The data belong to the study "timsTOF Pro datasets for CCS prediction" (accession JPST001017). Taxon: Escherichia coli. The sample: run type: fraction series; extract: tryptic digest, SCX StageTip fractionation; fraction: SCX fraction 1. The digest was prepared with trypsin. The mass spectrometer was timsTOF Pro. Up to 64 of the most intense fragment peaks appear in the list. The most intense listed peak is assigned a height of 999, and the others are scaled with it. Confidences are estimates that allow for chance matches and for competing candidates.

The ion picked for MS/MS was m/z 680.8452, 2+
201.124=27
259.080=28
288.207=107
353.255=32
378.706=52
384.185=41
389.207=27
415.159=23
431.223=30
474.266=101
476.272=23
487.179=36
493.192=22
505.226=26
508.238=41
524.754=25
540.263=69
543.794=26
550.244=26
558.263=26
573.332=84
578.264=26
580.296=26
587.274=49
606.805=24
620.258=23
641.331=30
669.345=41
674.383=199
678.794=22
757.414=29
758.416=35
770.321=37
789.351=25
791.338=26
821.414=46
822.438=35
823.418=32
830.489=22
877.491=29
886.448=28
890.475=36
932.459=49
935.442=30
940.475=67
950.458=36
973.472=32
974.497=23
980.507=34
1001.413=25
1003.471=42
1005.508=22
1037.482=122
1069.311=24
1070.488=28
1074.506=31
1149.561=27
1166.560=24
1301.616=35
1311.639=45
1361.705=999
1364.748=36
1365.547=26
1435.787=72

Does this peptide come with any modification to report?
Yes. What should be reported: cyclisation to pyroglutamate on the N-terminus and oxidation on M6.

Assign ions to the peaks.
288.207	y2
474.266	y4
540.263	b5
573.332	y5
674.383	y6
757.414	y7-64
821.414	y7
823.418	b8-64
932.459	y8-18
950.458	y8
1037.482	y9

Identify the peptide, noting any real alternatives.
[-17.0265]-QVLSEM[+15.9949]TVADIR
Conf.: 99%

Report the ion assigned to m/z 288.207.
The ion y2 accounts for m/z 288.207: the last 2 residues (IR), charge 1+.

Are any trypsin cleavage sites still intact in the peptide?
Missed cleavages: none.

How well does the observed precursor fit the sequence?
The computed m/z is 680.8425; the error is therefore +4.0 ppm.